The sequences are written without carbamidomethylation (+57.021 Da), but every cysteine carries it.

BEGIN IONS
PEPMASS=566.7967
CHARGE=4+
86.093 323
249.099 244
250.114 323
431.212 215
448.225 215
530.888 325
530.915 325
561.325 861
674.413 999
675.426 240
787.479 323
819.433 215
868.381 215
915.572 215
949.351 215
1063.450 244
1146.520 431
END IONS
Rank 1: NYFEHEELTVSQLLLCLR
How sure: probable
Share of listed intensity explained: 61%
Cleavages seen: 6 of 17
Protein's organism: Homo sapiens
Neutral mass: 2263.158 Da
Peak labels: y3 +CLR = 448.225 | y4 +L = 561.325 | y5 +L = 674.413 | y6 +L = 787.479 | y7 +Q = 915.572 | b7 = 949.351 | y3-17 = 431.212 | a2 = 250.114 | y5 13C = 675.426

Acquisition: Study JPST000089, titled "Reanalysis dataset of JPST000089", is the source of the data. The sample derives from Homo sapiens. The sample: strain: TIG-120; material: dermal fibroblast cells. The sample was digested using trypsin. For these measurements the instrument was TripleTOF 5600.